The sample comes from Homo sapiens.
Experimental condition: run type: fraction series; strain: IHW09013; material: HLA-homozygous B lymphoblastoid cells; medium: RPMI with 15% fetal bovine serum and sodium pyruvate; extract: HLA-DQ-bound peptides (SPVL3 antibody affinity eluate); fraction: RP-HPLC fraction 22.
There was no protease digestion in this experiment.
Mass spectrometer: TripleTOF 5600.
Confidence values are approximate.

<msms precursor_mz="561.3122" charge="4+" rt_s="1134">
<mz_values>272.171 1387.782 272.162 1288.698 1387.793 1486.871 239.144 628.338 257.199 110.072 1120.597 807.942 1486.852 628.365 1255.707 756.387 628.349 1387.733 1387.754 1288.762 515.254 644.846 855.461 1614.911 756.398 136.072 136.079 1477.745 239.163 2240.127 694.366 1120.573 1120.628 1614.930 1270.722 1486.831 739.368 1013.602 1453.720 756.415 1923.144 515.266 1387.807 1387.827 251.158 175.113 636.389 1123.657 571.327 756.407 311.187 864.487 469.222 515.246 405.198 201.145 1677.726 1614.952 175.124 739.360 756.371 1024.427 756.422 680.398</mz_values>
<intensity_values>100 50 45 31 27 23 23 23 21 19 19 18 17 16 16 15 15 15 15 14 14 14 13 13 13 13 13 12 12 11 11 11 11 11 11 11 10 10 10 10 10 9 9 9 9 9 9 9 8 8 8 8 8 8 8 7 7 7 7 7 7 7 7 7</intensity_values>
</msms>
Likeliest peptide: KKEIHLYQTFVVQLQDPR
Conf.: confident
Alternative assignments: -
PTMs: none; Error: -3.2 ppm; Explained intensity: 44%; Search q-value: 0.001; Protein: Cytokine receptor common subunit gamma (IL2RG, P31785); Protein positions: 119-136; Protein's organism: Homo sapiens
Fragment assignments:
immonium H: 110.072
y1: 175.124
b2: 257.199
y2: 272.171
y4: 515.254
b9^2: 571.327
y5: 628.338
b5: 636.389
b10^2: 644.846
b11^2: 694.366
y6-17: 739.368
y6: 756.398
b13^2: 807.942
y7: 855.461
b14^2: 864.487
b9-18: 1123.657
b10-18: 1270.722
b10: 1288.698
b11: 1387.782
b12: 1486.852
b13: 1614.911